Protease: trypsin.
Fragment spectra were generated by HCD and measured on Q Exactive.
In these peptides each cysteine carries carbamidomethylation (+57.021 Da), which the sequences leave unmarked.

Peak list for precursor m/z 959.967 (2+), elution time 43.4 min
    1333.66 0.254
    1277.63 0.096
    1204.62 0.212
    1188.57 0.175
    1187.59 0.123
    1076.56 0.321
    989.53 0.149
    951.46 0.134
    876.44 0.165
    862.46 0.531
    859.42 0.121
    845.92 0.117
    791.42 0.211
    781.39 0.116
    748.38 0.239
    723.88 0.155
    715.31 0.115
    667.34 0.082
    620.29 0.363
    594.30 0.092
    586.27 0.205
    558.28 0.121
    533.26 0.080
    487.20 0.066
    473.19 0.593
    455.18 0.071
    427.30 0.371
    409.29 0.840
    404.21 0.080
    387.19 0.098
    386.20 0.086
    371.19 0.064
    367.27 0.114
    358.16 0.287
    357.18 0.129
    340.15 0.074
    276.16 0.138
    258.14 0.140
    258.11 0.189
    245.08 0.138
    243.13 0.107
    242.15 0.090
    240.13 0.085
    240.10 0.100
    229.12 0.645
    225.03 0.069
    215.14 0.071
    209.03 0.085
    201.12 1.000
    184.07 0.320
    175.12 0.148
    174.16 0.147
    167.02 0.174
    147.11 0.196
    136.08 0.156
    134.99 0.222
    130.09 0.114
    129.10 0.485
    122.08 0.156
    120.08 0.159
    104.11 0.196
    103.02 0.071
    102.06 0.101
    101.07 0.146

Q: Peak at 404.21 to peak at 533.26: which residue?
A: Difference 129.05, in line with glutamate (E) (residue mass 129.04).

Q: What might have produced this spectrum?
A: DIEDLEQSLQKSEQEK
Confidence: near certain, 99%

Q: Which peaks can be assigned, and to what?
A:
147.11  y1
276.16  y2
404.21  y3
533.26  y4
620.29  y5
748.38  y6
876.44  y7
989.53  y8
1076.56  y9
1204.62  y10
1333.66  y11
667.34  y11++
723.88  y12++
781.39  y13++
845.92  y14++
229.12  b2
358.16  b3
473.19  b4
586.27  b5
715.31  b6
129.10  y1-H2O
130.09  y1-NH3
258.14  y2-H2O
386.20  y3-H2O
387.19  y3-NH3
859.42  y7-NH3
1187.59  y10-NH3
594.30  y10-NH3++
340.15  b3-H2O
455.18  b4-H2O
201.12  a2
558.28  a5
951.46  p-NH3++
215.14  internal IE-CO
240.10  internal EQ-H2O
242.15  internal LQ
243.13  internal IE
245.08  internal ED
258.11  internal EQ
371.19  internal LEQ
487.20  internal EDLE
101.07  imm Q
102.06  imm E

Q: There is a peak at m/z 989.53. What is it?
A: m/z 989.53 represents y8, namely the last 8 residues (LQKSEQEK), charge 1+.